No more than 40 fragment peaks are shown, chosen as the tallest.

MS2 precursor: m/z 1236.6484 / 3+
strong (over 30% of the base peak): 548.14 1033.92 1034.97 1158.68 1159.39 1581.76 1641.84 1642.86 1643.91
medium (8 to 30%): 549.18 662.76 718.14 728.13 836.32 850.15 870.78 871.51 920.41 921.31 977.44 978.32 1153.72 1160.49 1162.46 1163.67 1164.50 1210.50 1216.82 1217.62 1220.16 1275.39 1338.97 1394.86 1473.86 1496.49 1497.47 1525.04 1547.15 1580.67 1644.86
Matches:
1. (tmt)-LQVEHPC(cam)TEMVADVN(deam)LPAAQLQIAMGIPLYR | 0.40
2. (tmt)-LQ(deam)VEHPC(cam)TEMVADVNLPAAQLQIAMGIPLYR | 0.30
Localization is not certain.
Neutral mass: 3706.923 Da
Assignments (first sequence): y4 = 548.14 | y6 = 718.14 | y8 = 920.41 | y13 = 1473.86 | y15 = 1641.84 | b5 = 836.32 | b9^2+ = 662.76 | b10^2+ = 728.13 | b13^2+ = 870.78 | b15^2+ = 977.44 | b16^2+ = 1033.92 | b19^2+ = 1153.72 | b20^2+ = 1217.62 | b23^2+ = 1394.86 | b27^2+ = 1580.67 | y8 iso1 = 921.31

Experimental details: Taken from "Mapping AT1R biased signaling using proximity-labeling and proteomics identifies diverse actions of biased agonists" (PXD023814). Source organism: Homo sapiens. Recorded for this sample: material: cells (streptavidin-enriched proximity-labeled proteins); genotype: doxycycline-inducible AT1R-APEX overexpression; extract: biotin-streptavidin enrichment; method: TMT multiplexed labeling, Orbitrap. Proteolysis was carried out with trypsin. The fragments were produced by CID. Expect fragment mass errors of up to 0.5 m/z.